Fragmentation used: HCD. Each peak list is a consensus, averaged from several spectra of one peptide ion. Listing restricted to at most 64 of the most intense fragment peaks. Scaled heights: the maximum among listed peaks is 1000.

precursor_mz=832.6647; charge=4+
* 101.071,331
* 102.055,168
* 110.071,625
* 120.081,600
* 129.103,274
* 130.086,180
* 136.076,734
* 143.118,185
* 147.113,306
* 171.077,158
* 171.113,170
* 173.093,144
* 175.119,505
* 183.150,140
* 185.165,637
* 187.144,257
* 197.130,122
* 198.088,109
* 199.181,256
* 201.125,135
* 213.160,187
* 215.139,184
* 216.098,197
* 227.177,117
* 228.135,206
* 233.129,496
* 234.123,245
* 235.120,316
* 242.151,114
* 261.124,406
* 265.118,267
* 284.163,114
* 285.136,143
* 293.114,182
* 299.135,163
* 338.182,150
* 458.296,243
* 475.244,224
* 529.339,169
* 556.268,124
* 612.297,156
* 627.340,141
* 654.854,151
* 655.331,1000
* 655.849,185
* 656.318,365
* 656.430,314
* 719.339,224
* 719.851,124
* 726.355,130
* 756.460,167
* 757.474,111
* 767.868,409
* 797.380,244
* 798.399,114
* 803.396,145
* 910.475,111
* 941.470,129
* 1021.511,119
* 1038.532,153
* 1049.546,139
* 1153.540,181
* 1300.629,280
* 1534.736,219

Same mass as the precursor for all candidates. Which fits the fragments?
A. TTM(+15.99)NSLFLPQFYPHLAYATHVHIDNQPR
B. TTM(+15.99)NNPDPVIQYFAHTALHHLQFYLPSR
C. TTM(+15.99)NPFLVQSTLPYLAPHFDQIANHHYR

Option C: TTM(+15.99)NPFLVQSTLPYLAPHFDQIANHHYR.

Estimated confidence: good, 95%
What each peak is:
101.071	imm Q
110.071	imm H
120.081	imm F
136.076	imm Y
175.119	y1
338.182	y2
475.244	y3
612.297	y4
719.339	y11 2+
719.851	y11 2+ isotope
726.355	y5
767.868	y12 2+
797.380	y6
803.396	y13 2+
910.475	y7
941.470	y15 2+
1021.511	y8-NH3
1038.532	y8
1153.540	y9
1300.629	y10
1534.736	y12